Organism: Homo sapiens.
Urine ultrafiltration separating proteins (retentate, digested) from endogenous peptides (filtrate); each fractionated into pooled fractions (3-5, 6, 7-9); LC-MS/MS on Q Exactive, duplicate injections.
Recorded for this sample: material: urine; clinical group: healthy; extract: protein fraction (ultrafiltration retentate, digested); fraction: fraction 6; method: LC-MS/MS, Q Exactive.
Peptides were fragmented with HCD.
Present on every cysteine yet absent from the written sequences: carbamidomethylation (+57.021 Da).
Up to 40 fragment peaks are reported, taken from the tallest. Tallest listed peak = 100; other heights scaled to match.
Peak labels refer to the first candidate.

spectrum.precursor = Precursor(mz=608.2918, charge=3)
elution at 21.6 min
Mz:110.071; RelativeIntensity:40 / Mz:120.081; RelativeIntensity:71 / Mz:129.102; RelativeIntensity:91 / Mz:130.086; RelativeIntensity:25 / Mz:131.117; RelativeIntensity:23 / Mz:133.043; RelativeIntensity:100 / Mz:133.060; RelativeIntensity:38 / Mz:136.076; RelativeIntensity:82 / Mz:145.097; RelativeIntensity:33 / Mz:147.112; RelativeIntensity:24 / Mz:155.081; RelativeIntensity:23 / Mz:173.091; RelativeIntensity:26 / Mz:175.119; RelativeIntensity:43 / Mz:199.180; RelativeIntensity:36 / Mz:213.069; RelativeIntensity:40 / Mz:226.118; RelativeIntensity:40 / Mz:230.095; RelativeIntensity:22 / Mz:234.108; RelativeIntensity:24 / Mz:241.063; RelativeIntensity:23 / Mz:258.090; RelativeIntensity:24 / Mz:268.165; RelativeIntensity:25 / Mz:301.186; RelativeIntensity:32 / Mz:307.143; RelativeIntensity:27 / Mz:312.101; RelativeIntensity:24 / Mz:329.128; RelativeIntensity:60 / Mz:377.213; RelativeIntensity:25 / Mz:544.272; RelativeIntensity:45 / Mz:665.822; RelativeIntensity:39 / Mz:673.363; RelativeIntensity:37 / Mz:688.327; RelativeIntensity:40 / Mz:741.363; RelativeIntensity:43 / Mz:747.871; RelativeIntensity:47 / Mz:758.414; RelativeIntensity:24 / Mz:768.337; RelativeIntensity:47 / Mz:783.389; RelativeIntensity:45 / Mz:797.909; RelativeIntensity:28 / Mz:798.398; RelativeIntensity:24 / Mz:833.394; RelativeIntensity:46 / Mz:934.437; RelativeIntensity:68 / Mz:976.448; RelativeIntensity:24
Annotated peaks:
133.060,y1
234.108,y2
673.363,y6
833.394,y7
934.437,y8
747.871,y13++
783.389,y14++
258.090,b2
329.128,b3
133.043,a1
230.095,a2
226.118,int. PAG
120.081,Imm-F
Proposed sequence: CPAGFIDKTCSRPVTN 90%
Mods: only the fixed ones
Chemical formula: C76H123N23O25S2
Calculated monoisotopic mass: 1821.8502 Da
Error: +1.9 ppm
Explained intensity: 39%
Cleavages seen: 7 of 15